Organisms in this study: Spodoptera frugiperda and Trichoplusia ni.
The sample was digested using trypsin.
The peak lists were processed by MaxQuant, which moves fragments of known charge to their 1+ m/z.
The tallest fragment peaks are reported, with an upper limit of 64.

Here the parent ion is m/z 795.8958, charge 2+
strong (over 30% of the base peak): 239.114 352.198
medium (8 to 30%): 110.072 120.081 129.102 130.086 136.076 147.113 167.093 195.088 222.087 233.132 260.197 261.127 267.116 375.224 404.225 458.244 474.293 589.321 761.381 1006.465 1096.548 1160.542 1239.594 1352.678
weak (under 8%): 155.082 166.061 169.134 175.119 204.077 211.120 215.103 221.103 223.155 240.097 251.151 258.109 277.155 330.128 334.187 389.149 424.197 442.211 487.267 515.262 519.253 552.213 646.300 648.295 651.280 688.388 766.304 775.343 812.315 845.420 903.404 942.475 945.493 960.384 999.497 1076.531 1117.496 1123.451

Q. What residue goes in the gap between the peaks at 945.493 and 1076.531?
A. Observed 131.038, residue mass 131.040, matched to methionine (M).

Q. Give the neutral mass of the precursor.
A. It is 1589.777 Da, since (m/z − 1.00728) × 2 gives that value.

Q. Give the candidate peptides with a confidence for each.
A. THIYMEQVDVDLK
Match probability: 99%

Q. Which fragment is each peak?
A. [(147.113, "y1"), (260.197, "y2"), (375.224, "y3"), (474.293, "y4"), (589.321, "y5"), (688.388, "y6"), (945.493, "y8"), (1076.531, "y9"), (1239.594, "y10"), (1352.678, "y11"), (239.114, "b2"), (352.198, "b3"), (515.262, "b4"), (646.300, "b5"), (775.343, "b6"), (903.404, "b7"), (1117.496, "b9"), (129.102, "y1-H2O"), (130.086, "y1-NH3"), (221.103, "b2-H2O"), (334.187, "b3-H2O"), (211.120, "a2"), (487.267, "a4"), (215.103, "int. VD"), (223.155, "int. HI-CO"), (240.097, "int. EQ-H2O"), (251.151, "int. HI"), (258.109, "int. EQ"), (277.155, "int. IY"), (330.128, "int. DVD"), (389.149, "int. MEQ"), (552.213, "int. YMEQ"), (110.072, "Imm-H"), (136.076, "Imm-Y")]

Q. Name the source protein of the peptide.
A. Purple acid phosphatase (SFRICE_000475, A0A2H1V5D2, Spodoptera frugiperda), residues 825 to 837; number of other genes with the same peptide: 1.

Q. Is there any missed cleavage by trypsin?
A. There are none.

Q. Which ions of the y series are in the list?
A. y1, y2, y3, y4, y5, y6, y8, y9, y10 and y11.

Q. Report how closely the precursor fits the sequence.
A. The theoretical value, m/z 795.8952, yields a relative error of +0.7 ppm.